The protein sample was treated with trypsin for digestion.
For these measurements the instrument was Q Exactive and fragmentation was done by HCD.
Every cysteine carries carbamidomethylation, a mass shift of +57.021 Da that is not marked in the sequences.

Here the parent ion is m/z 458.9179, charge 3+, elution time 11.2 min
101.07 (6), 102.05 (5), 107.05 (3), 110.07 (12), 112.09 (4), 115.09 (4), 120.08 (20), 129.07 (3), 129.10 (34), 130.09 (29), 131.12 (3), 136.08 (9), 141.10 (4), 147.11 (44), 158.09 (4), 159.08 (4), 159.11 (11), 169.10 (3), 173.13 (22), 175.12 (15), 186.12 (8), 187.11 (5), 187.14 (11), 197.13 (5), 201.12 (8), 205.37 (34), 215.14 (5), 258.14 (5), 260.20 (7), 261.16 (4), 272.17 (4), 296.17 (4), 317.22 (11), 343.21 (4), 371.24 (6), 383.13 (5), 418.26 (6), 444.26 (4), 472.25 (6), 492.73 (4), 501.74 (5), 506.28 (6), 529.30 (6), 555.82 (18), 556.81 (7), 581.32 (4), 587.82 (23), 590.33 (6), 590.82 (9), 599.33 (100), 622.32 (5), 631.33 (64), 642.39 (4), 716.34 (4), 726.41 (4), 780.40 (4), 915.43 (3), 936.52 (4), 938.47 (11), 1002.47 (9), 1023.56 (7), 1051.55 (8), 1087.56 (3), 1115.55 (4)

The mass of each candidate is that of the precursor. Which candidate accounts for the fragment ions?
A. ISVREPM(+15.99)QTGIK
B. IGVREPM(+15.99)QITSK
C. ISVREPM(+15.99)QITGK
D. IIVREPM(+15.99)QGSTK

Choice A, ISVREPM(+15.99)QTGIK.

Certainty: confident
Fragment assignments: y1 = 147.11 | y2 = 260.20 | y3 = 317.22 | y3²⁺ = 159.11 | y4 = 418.26 | y10²⁺ = 587.82 | y11²⁺ = 631.33 | b2 = 201.12 | b10 = 1115.55 | y1-H2O = 129.10 | y1-NH3 = 130.09 | y7-CH4SO = 726.41 | y10-CH4SO²⁺ = 555.82 | y11-CH4SO²⁺ = 599.33 | y11-H2O²⁺ = 622.32 | b10-CH4SO = 1051.55 | a2 = 173.13 | a10 = 1087.56 | internal-SVR = 343.21 | internal-SVRE = 472.25 | Imm-Q = 101.07 | Imm-E = 102.05 | Imm-R-NH3 = 112.09